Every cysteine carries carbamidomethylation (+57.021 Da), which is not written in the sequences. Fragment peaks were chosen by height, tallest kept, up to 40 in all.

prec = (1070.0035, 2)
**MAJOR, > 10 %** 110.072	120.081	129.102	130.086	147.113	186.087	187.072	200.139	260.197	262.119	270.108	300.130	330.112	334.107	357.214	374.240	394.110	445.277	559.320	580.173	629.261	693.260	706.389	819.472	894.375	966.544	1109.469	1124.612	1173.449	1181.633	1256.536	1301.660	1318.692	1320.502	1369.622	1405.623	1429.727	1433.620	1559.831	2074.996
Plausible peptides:
- GEM[+15.9949]MDLQHGSAFLFNANIK, fairly high, 90%
- GEMM[+15.9949]DLQHGSAFLFNANIK, very low, 5%
Same sequence; the site is what is uncertain.
Theoretical neutral mass: 2137.9925 Da
Matched intensity: 91%
Bonds covered: 15 of 18
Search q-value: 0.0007
From protein: L-lactate dehydrogenase (LOC118272480, A0A9R0EMB6)
Taxon: Spodoptera frugiperda
Fragment ions, taking the likeliest candidate: 147.113 is y_1; 260.197 is y_2; 374.240 is y_3; 445.277 is y_4; 559.320 is y_5; 706.389 is y_6; 819.472 is y_7; 966.544 is y_8; 1124.612 is y_10; 1181.633 is y_11; 1318.692 is y_12; 1559.831 is y_14; 187.072 is b_2; 334.107 is b_3; 580.173 is b_5; 693.260 is b_6; 1433.620 is b_13; 129.102 is y_1-H2O; 130.086 is y_1-NH3; 357.214 is y_3-NH3; 1301.660 is y_12-NH3; 1429.727 is y_13-NH3; 270.108 is b_3-CH4SO; 629.261 is b_6-CH4SO; 894.375 is b_8-CH4SO; 1109.469 is b_11-CH4SO; 1256.536 is b_12-CH4SO; 1369.622 is b_13-CH4SO; 1405.623 is a_13; 186.087 is internal NA; 262.119 is internal FN; 300.130 is internal NAN; 394.110 is internal M[+15.9949]MD; 110.072 is imm(H); 120.081 is imm(F)

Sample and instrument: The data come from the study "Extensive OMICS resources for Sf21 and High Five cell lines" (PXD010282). Organisms in this study: Spodoptera frugiperda and Trichoplusia ni. Proteins were digested with trypsin. Fragment m/z values are singly charged equivalents where a charge could be assigned, and as recorded otherwise.